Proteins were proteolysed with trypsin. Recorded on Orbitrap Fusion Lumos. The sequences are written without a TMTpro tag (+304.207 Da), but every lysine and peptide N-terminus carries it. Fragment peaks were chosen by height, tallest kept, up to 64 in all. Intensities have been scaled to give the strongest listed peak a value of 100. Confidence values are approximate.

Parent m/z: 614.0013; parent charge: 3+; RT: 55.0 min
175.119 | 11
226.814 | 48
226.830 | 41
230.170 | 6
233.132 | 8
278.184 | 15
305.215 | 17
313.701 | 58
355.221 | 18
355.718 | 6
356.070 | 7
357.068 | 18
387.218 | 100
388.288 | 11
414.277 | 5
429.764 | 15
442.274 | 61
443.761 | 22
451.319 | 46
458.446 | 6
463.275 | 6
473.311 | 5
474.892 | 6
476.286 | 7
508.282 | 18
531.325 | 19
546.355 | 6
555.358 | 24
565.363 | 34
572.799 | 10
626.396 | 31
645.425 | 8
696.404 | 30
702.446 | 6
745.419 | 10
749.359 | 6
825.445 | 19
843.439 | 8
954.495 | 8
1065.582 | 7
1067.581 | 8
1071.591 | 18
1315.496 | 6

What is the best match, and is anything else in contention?
HIAM[+15.9949]LEEMNK
Probability: 99%

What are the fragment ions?
278.184 b2++; 305.215 whole tag; 313.701 b3++; 387.218 b4++; 414.277 a1; 442.274 b1; 443.761 b5++; 451.319 y1; 508.282 b6++; 555.358 b2; 565.363 y2; 572.799 b7++; 626.396 b3; 696.404 y3; 825.445 y4; 954.495 y5; 1067.581 y6

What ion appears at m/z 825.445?
m/z 825.445: y4, the last 4 residues (EMNK), charge 1+.